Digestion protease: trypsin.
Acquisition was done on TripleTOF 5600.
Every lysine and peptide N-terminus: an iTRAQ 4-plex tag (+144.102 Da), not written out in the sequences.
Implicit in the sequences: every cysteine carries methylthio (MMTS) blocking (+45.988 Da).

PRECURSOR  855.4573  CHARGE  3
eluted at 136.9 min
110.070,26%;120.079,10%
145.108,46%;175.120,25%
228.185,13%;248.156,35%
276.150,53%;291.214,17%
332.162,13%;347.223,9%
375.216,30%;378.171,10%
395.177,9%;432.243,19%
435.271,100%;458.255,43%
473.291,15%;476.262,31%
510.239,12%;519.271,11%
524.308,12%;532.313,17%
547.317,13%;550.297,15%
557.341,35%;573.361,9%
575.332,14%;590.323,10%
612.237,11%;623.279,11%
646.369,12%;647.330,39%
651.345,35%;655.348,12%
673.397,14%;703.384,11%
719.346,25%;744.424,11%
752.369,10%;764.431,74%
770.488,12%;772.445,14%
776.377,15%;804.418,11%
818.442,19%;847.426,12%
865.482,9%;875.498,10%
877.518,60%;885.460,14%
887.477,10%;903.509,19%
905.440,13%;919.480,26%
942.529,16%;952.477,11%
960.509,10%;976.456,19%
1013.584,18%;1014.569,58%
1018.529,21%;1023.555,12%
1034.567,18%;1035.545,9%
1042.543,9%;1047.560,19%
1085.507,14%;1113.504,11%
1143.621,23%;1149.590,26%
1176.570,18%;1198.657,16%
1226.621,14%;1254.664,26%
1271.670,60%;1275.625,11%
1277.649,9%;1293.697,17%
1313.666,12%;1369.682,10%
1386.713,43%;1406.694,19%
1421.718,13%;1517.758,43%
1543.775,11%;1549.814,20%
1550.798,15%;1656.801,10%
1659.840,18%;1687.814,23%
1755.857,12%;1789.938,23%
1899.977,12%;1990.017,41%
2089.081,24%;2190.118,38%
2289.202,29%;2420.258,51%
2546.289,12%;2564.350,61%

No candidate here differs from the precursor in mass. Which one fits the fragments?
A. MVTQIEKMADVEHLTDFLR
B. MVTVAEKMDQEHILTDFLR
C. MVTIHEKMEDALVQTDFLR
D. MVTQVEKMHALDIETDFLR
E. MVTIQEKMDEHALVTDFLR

Candidate B: MVTVAEKMDQEHILTDFLR. Compare the matched b and y ions: 11 for A, 27 for B, 11 for C, 11 for D and 10 for E.

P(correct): 0.99
Matched peaks: 175.120 is y1; 435.271 is y3; 550.297 is y4; 651.345 is y5; 764.431 is y6; 877.518 is y7; 1014.569 is y8; 1143.621 is y9; 1271.670 is y10; 1386.713 is y11; 1517.758 is y12; 1789.938 is y13; 1990.017 is y15; 2089.081 is y16; 2190.118 is y17; 2289.202 is y18; 276.150 is b1; 375.216 is b2; 476.262 is b3; 575.332 is b4; 646.369 is b5; 524.308 is b7^2; 1293.697 is b9; 647.330 is b9^2; 1421.718 is b10; 1550.798 is b11; 1687.814 is b12; 1254.664 is y10-NH3; 1369.682 is y11-NH3; 458.255 is b3-H2O; 248.156 is a1; 347.223 is a2; 1659.840 is a12; 2564.350 is precursor; 519.271 is internal KMD; 110.070 is Imm-H; 120.079 is Imm-F; 145.108 is tag ion